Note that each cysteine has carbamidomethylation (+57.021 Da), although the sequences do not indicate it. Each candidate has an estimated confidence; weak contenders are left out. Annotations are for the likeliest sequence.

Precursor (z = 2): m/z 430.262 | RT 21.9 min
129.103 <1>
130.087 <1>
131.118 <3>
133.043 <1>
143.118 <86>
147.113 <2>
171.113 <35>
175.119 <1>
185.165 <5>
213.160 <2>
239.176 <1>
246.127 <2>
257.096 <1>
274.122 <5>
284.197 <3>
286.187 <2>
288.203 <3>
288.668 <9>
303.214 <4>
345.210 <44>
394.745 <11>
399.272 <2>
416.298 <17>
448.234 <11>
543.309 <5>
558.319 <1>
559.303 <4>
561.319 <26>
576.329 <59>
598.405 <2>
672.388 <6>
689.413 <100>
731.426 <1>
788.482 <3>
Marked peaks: y1 +K (147.11), y2 +R (303.21), y3 +I (416.30), y4 +C (576.33), y4++ (288.67), y5 +L (689.41), y5++ (345.21), y6 +V (788.48), y6++ (394.75), b2 +AV (171.11), b3 +L (284.20), y1-H2O (129.10), y1-NH3 (130.09), y2-NH3 (286.19), y3-NH3 (399.27), y4-H2O (558.32), y4-NH3 (559.30), y5-NH3 (672.39), a2 (143.12), internal VL-CO (185.17), internal VL (213.16), internal LC-CO (246.13), internal LC (274.12), internal LCIR (543.31), imm. C(cam) (133.04)
Proposed sequence: AVLCIRK
How sure: 99%
Calculated monoisotopic mass: 858.5109 Da; Share of listed intensity explained: 89%; Order not shown by the fragments: none

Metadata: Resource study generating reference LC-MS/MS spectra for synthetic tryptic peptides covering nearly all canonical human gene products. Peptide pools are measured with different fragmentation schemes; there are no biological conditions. Pools of synthetic human tryptic peptides analysed by 1 h LC-MS/MS on an Orbitrap Fusion ETD with multiple fragmentation schemes (three HCD scans, or two ion trap plus two HCD scans). Conditions of this sample: run type: standard. For these spectra the fragmentation method was HCD. The sample consists of synthetic peptides.